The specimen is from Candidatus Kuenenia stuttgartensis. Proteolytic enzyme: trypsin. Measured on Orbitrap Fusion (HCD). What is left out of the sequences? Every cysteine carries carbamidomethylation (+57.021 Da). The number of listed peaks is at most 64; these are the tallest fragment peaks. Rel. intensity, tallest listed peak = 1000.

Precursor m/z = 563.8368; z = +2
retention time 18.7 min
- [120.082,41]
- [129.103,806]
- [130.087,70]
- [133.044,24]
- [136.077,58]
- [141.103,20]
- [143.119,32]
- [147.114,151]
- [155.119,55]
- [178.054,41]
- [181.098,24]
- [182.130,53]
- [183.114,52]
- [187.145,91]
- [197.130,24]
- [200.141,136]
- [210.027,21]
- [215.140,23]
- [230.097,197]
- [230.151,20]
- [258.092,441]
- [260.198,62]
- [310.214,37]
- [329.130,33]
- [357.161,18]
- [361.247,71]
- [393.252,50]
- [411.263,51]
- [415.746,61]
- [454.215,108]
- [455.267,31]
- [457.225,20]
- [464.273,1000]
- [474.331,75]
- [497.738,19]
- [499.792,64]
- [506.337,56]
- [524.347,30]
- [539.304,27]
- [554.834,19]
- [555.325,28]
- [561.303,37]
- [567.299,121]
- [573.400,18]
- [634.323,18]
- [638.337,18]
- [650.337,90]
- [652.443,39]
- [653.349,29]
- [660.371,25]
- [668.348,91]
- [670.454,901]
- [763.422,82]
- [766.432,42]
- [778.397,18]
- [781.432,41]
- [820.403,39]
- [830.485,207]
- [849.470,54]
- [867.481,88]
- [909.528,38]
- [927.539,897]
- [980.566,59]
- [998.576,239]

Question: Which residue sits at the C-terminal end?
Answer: Lysine (K)

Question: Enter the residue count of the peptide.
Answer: It contains 10 residues.

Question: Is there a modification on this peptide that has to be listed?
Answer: No reportable modification.

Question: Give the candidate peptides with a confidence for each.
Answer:
1. KAPCPVLTIK (very strong)

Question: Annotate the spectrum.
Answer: y1-H2O (129.10), y1-NH3 (130.09), imm(C(cam)) (133.04), y1 (147.11), b2-H2O (182.13), b2-NH3 (183.11), int LT-CO (187.15), int PV (197.13), b2 (200.14), int LT (215.14), int PC-CO (230.10), int PC (258.09), y2 (260.20), int PVL (310.21), int APC (329.13), int CPV (357.16), y3 (361.25), int PVLT (411.26), y7^2+ (415.75), int PCPV (454.22), y8-H2O^2+ (455.27), b4 (457.23), y8^2+ (464.27), y4 (474.33), y9^2+ (499.79), int PVLTI (524.35), p-H2O^2+ (554.83), p-NH3^2+ (555.33), int PCPVL (567.30), y5 (573.40), y6-H2O (652.44), b6 (653.35), int PCPVLT (668.35), y6 (670.45), b7 (766.43), y7 (830.49), b8-H2O (849.47), b8 (867.48), y8-H2O (909.53), y8 (927.54), b9 (980.57), y9 (998.58)

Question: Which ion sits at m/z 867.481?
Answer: m/z: 867.481 | Ion: b8 | Description: the first 8 residues (KAPCPVLT), charge 1+

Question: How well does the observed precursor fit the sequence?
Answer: The m/z calculates to 563.8363, so the error is +0.9 ppm.

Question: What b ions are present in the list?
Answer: b2, b4, b6, b7, b8 and b9.